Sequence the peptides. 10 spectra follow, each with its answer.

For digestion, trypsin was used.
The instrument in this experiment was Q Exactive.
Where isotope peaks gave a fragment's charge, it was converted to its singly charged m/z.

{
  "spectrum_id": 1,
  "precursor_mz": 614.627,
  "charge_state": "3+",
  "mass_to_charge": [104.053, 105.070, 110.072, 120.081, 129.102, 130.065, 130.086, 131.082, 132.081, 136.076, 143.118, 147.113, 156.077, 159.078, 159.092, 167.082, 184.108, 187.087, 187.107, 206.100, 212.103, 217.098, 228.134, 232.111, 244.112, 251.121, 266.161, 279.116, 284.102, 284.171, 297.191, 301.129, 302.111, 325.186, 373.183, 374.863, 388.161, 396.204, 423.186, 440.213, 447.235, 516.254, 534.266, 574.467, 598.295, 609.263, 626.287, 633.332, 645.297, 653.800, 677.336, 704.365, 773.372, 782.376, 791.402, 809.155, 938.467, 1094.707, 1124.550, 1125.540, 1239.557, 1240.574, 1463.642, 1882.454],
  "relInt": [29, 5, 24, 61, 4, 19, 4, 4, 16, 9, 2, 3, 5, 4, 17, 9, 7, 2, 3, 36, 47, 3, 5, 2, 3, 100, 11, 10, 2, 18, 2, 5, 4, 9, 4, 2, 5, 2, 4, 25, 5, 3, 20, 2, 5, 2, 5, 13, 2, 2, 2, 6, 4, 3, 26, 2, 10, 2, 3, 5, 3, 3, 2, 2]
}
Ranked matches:
#1 MFPNLDWFSAVSYHK	high, 99%
Neutral mass: 1840.859 Da
Fragment assignments:
104.053 M immonium
110.072 H immonium
120.081 F immonium
129.102 y1-H2O
130.086 y1-NH3
131.082 internal SA-CO
136.076 Y immonium
147.113 y1
159.078 internal SA
159.092 W immonium
184.108 internal PN-CO
187.107 internal VS
212.103 internal PN
228.134 internal NL
251.121 a2
266.161 y2-H2O
279.116 b2
284.171 y2
301.129 internal YH
302.111 internal DW
325.186 internal PNL
388.161 internal SYH
396.204 y7++
440.213 internal PNLD
447.235 y3
516.254 y4-H2O
534.266 y4
626.287 internal PNLDW
633.332 y5
704.365 y6
773.372 y13-H2O++
782.376 y13++
791.402 y7
938.467 y8
1124.550 y9

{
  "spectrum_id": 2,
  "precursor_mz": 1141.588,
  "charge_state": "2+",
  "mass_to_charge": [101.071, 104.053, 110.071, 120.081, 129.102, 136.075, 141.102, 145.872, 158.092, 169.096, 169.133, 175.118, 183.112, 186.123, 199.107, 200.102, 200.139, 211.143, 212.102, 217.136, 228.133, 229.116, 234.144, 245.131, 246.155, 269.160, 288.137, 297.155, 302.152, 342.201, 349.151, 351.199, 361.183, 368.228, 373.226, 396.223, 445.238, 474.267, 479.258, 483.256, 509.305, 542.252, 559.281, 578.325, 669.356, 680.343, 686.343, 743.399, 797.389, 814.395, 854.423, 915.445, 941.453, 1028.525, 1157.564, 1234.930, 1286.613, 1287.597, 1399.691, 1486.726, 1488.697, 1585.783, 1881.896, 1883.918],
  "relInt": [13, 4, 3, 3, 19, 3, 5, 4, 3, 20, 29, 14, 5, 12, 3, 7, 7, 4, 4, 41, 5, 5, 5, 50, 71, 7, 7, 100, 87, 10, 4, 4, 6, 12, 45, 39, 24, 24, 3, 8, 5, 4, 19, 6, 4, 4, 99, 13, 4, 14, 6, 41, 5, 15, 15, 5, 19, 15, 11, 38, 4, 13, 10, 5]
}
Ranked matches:
#1 LMGVPAQVSIEEITQPDLDAR	high, 99%
Neutral mass: 2281.161 Da
Fragment assignments:
101.071 Q immonium
104.053 M immonium
141.102 internal PA-CO
158.092 y1-NH3
169.096 internal PA
175.118 y1
200.102 internal AQ
200.139 internal QV-CO
217.136 a2
228.133 internal QV
229.116 internal DL
245.131 b2
246.155 y2
288.137 internal MGV
297.155 internal PAQ
302.152 b3
361.183 y3
396.223 internal VPAQ
474.267 y4
483.256 internal PAQVS
680.343 b7-NH3
686.343 y6
797.389 y7-NH3
814.395 y7
915.445 y8
1028.525 y9
1157.564 y10
1286.613 y11
1399.691 y12
1486.726 y13
1585.783 y14

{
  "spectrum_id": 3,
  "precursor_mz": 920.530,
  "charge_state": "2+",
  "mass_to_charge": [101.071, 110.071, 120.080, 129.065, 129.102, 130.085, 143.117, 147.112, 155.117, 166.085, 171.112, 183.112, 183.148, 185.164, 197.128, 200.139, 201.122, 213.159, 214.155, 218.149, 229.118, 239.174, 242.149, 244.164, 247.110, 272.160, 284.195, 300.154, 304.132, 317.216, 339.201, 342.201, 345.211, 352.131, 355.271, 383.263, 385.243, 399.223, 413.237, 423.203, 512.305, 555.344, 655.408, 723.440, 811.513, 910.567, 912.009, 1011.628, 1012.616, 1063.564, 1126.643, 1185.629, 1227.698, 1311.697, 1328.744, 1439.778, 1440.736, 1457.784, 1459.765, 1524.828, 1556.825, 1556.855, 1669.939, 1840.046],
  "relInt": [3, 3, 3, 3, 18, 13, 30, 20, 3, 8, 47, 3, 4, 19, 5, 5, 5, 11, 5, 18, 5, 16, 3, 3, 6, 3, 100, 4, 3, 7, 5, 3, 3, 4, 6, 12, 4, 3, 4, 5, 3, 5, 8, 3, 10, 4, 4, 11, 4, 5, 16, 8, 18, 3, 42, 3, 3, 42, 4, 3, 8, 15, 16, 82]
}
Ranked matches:
#1 GILVETTDTVRPLQVAK	high, 99%
Neutral mass: 1839.045 Da
Fragment assignments:
101.071 Q immonium
129.102 y1-H2O
130.085 y1-NH3
143.117 a2
147.112 y1
171.112 b2
185.164 internal LV-CO
200.139 y2-H2O
201.122 y2-NH3
213.159 internal LV
214.155 internal LQ-CO
218.149 y2
229.118 internal VE
242.149 internal LQ
284.195 b3
317.216 y3
339.201 internal PLQ
342.201 internal LVE
355.271 a4
383.263 b4
512.305 b5
655.408 y6
811.513 y7
912.009 precursor-NH3++
1011.628 y9
1126.643 y10
1227.698 y11
1328.744 y12
1439.778 y13-H2O
1457.784 y13
1556.855 y14
1669.939 y15
1840.046 precursor

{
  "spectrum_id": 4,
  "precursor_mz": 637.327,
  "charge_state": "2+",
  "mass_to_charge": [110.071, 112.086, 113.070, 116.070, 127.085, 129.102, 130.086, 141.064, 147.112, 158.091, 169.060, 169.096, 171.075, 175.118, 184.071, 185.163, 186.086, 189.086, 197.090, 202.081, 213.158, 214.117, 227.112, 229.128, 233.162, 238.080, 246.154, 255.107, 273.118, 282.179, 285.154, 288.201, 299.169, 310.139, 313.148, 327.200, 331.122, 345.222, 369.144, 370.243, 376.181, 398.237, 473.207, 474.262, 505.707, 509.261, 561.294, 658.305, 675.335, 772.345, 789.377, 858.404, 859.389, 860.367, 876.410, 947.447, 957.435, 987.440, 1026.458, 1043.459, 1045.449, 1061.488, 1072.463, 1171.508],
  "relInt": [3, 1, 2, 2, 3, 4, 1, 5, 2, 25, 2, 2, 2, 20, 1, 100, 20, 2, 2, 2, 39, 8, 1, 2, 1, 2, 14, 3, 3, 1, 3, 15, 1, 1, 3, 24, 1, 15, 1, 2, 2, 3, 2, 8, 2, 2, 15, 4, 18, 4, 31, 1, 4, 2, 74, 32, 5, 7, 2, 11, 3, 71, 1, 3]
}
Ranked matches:
#1 LVNASNNSEVAR	high, 99%
Neutral mass: 1272.639 Da
Fragment assignments:
112.086 R-NH3 immonium
158.091 y1-NH3
175.118 y1
184.071 internal SN-H2O
185.163 a2
186.086 internal NA
202.081 internal SN
213.158 b2
214.117 internal VN
229.128 y2-NH3
246.154 y2
255.107 internal NAS-H2O
273.118 internal NAS
285.154 internal VNA
327.200 b3
331.122 internal NSE
345.222 y3
370.243 a4
398.237 b4
474.262 y4
561.294 y5
658.305 y6-NH3
675.335 y6
772.345 y7-NH3
789.377 y7
858.404 y8-H2O
859.389 y8-NH3
876.410 y8
947.447 y9
1061.488 y10

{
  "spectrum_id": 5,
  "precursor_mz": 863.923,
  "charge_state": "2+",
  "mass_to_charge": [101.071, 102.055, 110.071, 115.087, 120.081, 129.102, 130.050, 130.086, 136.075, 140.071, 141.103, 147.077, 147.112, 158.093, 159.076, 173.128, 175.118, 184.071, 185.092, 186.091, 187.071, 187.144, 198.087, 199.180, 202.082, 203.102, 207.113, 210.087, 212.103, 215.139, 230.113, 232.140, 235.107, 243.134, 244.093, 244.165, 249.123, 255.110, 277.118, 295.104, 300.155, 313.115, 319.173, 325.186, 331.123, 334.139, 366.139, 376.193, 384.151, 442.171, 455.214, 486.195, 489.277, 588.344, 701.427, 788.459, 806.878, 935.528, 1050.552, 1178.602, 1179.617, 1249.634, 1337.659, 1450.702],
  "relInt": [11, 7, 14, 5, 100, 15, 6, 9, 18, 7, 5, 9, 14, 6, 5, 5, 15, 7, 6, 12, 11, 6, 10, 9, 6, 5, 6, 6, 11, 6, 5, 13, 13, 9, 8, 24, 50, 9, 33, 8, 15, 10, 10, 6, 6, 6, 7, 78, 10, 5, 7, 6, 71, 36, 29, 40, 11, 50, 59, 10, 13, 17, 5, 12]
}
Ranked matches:
#1 FEGGSAQDFSLVLGSGR	high, 99%
Neutral mass: 1725.831 Da
Fragment assignments:
101.071 Q immonium
102.055 E immonium
120.081 F immonium
158.093 y1-NH3
159.076 internal SA
175.118 y1
184.071 internal GGS-H2O
187.071 internal EG
202.082 internal GGS
207.113 internal FS-CO
232.140 y2
235.107 internal FS
244.093 internal QD
249.123 a2
277.118 b2
319.173 y3
331.123 internal EGGS
334.139 b3
376.193 y4
489.277 y5
588.344 y6
701.427 y7
788.459 y8
935.528 y9
1050.552 y10
1178.602 y11

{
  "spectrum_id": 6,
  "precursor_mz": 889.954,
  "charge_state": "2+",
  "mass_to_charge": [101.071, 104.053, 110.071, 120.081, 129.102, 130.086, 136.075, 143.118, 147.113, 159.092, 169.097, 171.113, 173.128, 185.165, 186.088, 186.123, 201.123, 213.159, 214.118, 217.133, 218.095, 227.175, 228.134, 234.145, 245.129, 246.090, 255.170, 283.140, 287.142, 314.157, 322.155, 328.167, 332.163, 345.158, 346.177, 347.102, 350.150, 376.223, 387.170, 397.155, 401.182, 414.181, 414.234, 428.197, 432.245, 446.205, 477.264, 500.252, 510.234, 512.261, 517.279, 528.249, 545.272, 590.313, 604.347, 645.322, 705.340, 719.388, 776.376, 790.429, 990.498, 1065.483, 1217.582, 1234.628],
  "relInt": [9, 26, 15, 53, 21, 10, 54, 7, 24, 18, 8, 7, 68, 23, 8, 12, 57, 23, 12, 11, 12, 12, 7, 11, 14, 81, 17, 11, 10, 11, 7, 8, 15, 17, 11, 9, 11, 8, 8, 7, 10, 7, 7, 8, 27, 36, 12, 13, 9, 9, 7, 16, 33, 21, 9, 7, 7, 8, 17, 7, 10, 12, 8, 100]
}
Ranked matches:
#1 SIMNVPFTLADSQLDK	high, 99%
Neutral mass: 1777.893 Da
Fragment assignments:
101.071 Q immonium
104.053 M immonium
120.081 F immonium
129.102 y1-H2O
130.086 y1-NH3
147.113 y1
173.128 a2
186.123 internal NV-CO
201.123 b2
214.118 internal NV
218.095 internal MN-CO
245.129 internal IM
246.090 internal MN
328.167 internal PFT-H2O
332.163 b3
345.158 internal MNV
346.177 internal PFT
428.197 b4-H2O
446.205 b4
517.279 a5
528.249 b5-NH3
545.272 b5
590.313 y5
645.322 internal PFTLAD
705.340 y6
776.376 y7
1234.628 y11

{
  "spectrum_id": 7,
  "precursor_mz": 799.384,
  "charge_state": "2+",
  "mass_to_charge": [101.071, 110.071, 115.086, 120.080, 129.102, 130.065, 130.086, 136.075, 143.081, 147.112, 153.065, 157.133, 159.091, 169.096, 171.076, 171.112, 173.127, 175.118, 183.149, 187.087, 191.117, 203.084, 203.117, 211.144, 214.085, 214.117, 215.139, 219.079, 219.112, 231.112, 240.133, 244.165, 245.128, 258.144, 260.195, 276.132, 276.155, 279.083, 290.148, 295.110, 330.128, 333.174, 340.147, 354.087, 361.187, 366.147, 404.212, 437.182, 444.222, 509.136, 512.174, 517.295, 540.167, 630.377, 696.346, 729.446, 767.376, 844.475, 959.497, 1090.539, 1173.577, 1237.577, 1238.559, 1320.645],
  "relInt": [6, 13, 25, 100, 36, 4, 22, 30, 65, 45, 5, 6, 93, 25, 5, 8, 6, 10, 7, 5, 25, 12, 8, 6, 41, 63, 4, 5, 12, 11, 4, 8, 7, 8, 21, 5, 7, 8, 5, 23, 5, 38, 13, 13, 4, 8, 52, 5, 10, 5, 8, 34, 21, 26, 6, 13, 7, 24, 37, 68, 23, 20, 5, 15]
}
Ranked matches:
#1 AAAFM(+15.99)MDDVLLAGEK	high, 98%
Neutral mass: 1596.753 Da
Fragment assignments:
115.086 a2
120.080 F immonium
129.102 y1-H2O
130.086 y1-NH3
143.081 b2
147.112 y1
191.117 internal AF-CO
214.117 b3
219.112 internal AF
258.144 y2-H2O
276.155 y2
279.083 internal M(+15.99)M
290.148 internal AAF
295.110 internal FM(+15.99)
330.128 internal DDV
333.174 y3
361.187 b4
366.147 internal AFM(+15.99)
404.212 y4
437.182 internal AAFM(+15.99)
444.222 b5-CH4SO
509.136 internal M(+15.99)MDD
517.295 y5
630.377 y6
729.446 y7
767.376 precursor-CH4SO++
844.475 y8
959.497 y9
1090.539 y10
1173.577 y11-CH4SO
1237.577 y11
1320.645 y12-CH4SO

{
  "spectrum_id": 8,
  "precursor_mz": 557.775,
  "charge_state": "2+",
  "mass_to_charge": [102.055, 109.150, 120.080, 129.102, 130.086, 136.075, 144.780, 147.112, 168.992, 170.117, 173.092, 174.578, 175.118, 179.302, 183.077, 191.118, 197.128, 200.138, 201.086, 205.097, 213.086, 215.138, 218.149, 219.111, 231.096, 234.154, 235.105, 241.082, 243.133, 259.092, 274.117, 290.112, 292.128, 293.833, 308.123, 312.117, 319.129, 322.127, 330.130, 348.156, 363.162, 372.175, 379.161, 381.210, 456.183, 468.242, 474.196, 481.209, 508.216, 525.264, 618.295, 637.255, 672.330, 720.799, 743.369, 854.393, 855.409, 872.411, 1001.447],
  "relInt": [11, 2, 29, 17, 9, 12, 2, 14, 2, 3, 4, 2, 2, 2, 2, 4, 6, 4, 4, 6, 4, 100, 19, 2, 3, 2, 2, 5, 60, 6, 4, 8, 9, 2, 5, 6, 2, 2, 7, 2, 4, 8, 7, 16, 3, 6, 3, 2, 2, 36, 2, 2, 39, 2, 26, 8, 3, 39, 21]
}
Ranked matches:
#1 IEEAFGSYAK	high, 99%
Neutral mass: 1113.535 Da
Fragment assignments:
102.055 E immonium
120.080 F immonium
129.102 y1-H2O
130.086 y1-NH3
136.075 Y immonium
147.112 y1
173.092 internal EA-CO
183.077 internal EA-H2O
191.118 internal AF-CO
200.138 y2-H2O
201.086 internal EA
205.097 internal FG
215.138 a2
218.149 y2
219.111 internal AF
231.096 internal EE-CO
235.105 internal YA
241.082 internal EE-H2O
243.133 b2
259.092 internal EE
274.117 internal FGS-H2O
290.112 internal GSY-H2O
292.128 internal FGS
308.123 internal GSY
312.117 internal EEA-H2O
330.130 internal EEA
348.156 internal EAF
363.162 internal AFGS
372.175 b3
379.161 internal GSYA
381.210 y3
468.242 y4
525.264 y5
672.330 y6
743.369 y7
854.393 y8-H2O
872.411 y8
1001.447 y9

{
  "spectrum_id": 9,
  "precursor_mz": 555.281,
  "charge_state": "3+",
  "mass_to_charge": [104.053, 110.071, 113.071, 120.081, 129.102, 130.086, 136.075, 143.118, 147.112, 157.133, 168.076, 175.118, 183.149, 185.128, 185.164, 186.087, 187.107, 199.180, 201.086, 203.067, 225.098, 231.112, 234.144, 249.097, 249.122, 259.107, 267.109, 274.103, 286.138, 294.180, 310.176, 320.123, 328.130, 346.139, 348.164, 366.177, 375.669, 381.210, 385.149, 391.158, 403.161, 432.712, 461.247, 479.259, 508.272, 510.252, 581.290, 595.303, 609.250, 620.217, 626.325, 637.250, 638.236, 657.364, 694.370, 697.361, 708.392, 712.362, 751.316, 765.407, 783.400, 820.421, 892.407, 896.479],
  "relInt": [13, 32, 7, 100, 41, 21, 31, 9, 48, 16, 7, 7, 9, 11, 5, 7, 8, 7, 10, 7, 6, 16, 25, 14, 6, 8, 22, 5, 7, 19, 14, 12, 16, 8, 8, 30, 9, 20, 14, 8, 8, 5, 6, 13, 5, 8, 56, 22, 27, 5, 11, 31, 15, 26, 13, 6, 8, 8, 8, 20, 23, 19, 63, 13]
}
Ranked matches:
#1 QGMNSHLLAGFDVFK	high, 99%
Neutral mass: 1662.821 Da
Fragment assignments:
104.053 M immonium
110.071 H immonium
120.081 F immonium
129.102 y1-H2O
130.086 y1-NH3
147.112 y1
168.076 b2-H2O
186.087 b2
294.180 y2
320.123 internal GFD
328.130 b6++
375.669 b7-H2O++
391.158 internal AGFD
508.272 y4
637.250 b6-H2O
638.236 b6-NH3
712.362 y6
751.316 b7-NH3
783.400 y7
896.479 y8

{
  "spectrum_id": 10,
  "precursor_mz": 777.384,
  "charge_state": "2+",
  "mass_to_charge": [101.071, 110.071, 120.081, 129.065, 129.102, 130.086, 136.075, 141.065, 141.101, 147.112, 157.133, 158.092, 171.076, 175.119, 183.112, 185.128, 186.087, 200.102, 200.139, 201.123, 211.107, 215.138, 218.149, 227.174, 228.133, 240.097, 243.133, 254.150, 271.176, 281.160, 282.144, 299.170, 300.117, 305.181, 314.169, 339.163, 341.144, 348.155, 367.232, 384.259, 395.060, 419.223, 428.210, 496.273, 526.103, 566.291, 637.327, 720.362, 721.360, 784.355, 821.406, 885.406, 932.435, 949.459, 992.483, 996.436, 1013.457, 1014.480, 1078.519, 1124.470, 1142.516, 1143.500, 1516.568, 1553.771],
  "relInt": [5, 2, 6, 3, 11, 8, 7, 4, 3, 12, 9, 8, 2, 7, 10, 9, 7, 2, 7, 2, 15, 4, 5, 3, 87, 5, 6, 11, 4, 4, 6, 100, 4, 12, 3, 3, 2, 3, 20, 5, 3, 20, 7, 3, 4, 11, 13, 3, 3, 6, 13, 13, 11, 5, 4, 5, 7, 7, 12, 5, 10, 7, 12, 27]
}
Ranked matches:
#1 LNALEQTM(+15.99)AFNSAK	high, 99%
Neutral mass: 1552.753 Da
Fragment assignments:
101.071 Q immonium
120.081 F immonium
129.102 y1-H2O
130.086 y1-NH3
147.112 y1
157.133 internal AL-CO
158.092 internal NA-CO
185.128 internal AL
186.087 internal NA
200.139 a2
201.123 y2-NH3
211.107 b2-NH3
215.138 internal LE-CO
218.149 y2
228.133 b2
243.133 internal LE
271.176 a3
281.160 b3-H2O
282.144 b3-NH3
299.170 b3
305.181 y3
314.169 internal ALE
419.223 y4
428.210 internal NALE
566.291 y5
637.327 y6
720.362 y7-CH4SO
821.406 y8-CH4SO
885.406 y8
996.436 y9-NH3
1078.519 y10-CH4SO
1142.516 y10